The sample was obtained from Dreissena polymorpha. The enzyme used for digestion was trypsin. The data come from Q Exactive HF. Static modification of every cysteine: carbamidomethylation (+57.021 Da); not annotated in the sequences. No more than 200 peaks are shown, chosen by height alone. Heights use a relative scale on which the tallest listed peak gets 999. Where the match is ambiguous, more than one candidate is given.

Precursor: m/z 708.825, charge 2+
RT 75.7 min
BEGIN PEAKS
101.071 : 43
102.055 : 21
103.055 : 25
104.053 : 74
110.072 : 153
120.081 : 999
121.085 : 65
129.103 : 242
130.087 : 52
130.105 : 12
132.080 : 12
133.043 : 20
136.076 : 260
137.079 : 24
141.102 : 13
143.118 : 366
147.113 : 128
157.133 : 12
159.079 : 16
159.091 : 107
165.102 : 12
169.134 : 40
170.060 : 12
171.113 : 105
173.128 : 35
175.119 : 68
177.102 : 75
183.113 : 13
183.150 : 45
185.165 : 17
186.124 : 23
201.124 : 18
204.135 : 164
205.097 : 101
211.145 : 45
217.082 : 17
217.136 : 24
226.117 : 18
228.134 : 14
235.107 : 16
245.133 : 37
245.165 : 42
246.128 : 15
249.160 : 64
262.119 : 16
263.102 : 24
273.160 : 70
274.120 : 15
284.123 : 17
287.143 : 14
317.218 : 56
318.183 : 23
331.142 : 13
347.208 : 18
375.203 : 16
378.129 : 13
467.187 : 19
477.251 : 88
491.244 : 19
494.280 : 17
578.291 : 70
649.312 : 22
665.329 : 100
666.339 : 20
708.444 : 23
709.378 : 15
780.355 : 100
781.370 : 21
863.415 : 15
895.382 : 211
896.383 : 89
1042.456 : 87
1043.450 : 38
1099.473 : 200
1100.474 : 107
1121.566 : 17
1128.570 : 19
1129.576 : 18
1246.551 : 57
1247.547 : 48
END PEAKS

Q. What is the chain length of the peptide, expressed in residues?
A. 13 amino acid residues.

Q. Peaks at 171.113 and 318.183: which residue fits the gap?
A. For a gap of 147.070, the match is phenylalanine (F), with residue mass 147.068.

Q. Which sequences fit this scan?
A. {"GIFGFDDSTCIGK": 0.99}

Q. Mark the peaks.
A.
mz,ion
120.081,imm F
143.118,a2
129.103,y1-H2O
895.382,y8
1099.473,y10
204.135,y2
147.113,y1
1100.474,y10+i
171.113,b2
205.097,int(FG)
665.329,y6
780.355,y7
896.383,y8+i
477.251,y4
1042.456,y9
177.102,int(FG-CO)
578.291,y5
121.085,imm F+i
1246.551,y11
317.218,y3
130.087,y1-NH3
1247.547,y11+i
1043.450,y9+i
263.102,int(FD)
318.183,b3
186.124,y2-H2O
133.043,imm C(cam)
347.208,a4
235.107,int(FD-CO)
375.203,b4
274.120,int(CI)
246.128,int(CI-CO)
331.142,int(CIG)
378.129,int(FDD)
130.105,y1-H2O+i

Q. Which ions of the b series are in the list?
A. b2, b3 and b4.

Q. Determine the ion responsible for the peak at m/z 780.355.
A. m/z 780.355: y7, the last 7 residues (DSTCIGK), charge 1+.